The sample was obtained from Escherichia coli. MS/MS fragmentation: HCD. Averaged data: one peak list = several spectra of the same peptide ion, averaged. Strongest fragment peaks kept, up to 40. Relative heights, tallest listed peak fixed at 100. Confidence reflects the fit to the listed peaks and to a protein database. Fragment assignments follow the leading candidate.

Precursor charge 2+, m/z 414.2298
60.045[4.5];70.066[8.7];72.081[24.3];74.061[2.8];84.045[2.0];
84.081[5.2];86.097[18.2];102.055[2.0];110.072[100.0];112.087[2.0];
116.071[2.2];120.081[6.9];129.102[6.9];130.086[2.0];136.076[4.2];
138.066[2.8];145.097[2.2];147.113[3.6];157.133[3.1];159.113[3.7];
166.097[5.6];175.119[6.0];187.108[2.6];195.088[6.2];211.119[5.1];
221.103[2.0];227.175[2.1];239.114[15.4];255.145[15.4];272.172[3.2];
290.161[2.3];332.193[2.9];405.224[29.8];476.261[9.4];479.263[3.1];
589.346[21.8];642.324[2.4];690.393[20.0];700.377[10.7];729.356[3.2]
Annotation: 70.066 imm P, 74.061 imm T, 86.097 imm L/I, 110.072 imm H, 112.087 imm R-NH3, 120.081 imm F, 175.119 y(1), 211.119 a(2), 221.103 b(2)-H2O, 239.114 b(2), 255.145 y(2)-NH3, 272.172 y(2), 405.224 precursor-H2O++, 476.261 y(4), 589.346 y(5), 690.393 y(6)
Best hit: HTLGFPR [99%]
Mods: none; Elemental formula: C38H58N12O9; Calculated monoisotopic mass: 826.4450 Da; Source protein: 5-methyltetrahydropteroyltriglutamate--homocysteine methyltransferase (metE, P25665); Protein's organism: Escherichia coli